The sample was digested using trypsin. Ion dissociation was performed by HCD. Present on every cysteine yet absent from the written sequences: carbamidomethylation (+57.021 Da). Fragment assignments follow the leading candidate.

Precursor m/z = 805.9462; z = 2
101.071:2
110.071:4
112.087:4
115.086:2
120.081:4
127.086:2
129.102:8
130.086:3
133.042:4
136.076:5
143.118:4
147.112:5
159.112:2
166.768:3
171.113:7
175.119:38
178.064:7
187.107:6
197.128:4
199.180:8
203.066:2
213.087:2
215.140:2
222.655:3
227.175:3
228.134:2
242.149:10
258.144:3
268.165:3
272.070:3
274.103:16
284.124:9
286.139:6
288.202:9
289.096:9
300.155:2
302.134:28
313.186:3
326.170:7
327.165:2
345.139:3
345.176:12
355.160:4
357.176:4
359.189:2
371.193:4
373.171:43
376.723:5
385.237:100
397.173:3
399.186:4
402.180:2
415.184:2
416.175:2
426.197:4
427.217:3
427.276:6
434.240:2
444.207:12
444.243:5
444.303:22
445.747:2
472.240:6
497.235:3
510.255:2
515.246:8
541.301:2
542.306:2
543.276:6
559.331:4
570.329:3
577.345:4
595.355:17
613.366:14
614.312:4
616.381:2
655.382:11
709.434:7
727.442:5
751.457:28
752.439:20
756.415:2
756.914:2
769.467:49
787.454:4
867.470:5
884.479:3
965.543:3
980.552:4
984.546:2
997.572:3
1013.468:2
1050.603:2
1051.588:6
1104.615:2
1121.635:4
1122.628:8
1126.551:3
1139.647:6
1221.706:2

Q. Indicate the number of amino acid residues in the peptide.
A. The peptide has 15 residues.

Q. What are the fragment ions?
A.
mz,ion
112.087,immonium R-NH3
143.118,int(AV-CO)
159.112,a2+
171.113,int(AV)
175.119,y1+
187.107,b2+
203.066,int(SD)
213.087,int(DP)
242.149,int(AVA)
274.103,int(SDA)
284.124,b3-H2O+
286.139,int(DAV)
300.155,int(ALD)
302.134,b3+
313.186,int(AVAA)
326.170,int(LDP)
345.176,a4+
355.160,b4-H2O+
357.176,int(DAVA)
371.193,int(AALD)
373.171,b4+
427.276,y3-NH3+
434.240,y7-NH3++
444.243,a5+
444.303,y3+
472.240,b5+
542.306,y4-NH3+
543.276,b6+
559.331,y4+
570.329,y10++
595.355,int(PLDLR)
614.312,b7+
655.382,y12++
751.457,y6-H2O+
752.439,y6-NH3+
756.415,y14++
756.914,y14++ isotope
769.467,y6+
867.470,y7-NH3+
980.552,y8-NH3+
997.572,y8+
1050.603,y9-H2O+
1051.588,y9-NH3+
1121.635,y10-H2O+
1122.628,y10-NH3+
1139.647,y10+

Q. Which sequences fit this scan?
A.
  VSDAVAALDPLDLRR	0.99

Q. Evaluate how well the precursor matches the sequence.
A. By calculation the m/z is 805.9467, which means an error of -0.6 ppm.

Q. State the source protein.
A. Myomesin-2 (MYOM2, P54296), residues 471 to 485.